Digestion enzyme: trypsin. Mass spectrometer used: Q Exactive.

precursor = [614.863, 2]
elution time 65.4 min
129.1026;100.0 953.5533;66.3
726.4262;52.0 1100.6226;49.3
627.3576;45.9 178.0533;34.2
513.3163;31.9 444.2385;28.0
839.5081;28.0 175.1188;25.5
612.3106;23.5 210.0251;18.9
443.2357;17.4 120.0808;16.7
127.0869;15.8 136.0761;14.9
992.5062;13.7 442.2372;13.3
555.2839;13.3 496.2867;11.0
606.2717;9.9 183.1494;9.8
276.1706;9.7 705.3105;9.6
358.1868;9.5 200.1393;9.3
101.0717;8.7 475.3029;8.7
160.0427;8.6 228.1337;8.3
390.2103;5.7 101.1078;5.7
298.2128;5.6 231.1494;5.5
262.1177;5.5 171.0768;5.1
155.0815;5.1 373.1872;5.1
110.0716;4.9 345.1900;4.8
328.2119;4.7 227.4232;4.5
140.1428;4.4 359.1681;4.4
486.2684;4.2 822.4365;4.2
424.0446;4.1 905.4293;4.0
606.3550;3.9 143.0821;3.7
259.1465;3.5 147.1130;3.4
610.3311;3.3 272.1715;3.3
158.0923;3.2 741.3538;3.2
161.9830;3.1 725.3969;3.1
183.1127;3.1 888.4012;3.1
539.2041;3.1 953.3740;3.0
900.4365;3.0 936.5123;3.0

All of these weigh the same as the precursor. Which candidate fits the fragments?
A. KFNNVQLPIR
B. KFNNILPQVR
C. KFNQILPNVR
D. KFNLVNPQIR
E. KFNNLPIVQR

KFNLVNPQIR (D).

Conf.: confident
Assignments:
101.0717 → Q immonium
101.1078 → a1
120.0808 → F immonium
158.0923 → y1-NH3
175.1188 → y1
200.1393 → int NL-CO
228.1337 → int NL
259.1465 → b2-NH3
262.1177 → int FN
276.1706 → b2
373.1872 → b3-NH3
390.2103 → b3
486.2684 → b4-NH3
496.2867 → y4-NH3
513.3163 → y4
606.3550 → p-NH3^2
610.3311 → y5-NH3
627.3576 → y5
726.4262 → y6
839.5081 → y7
953.5533 → y8
1100.6226 → y9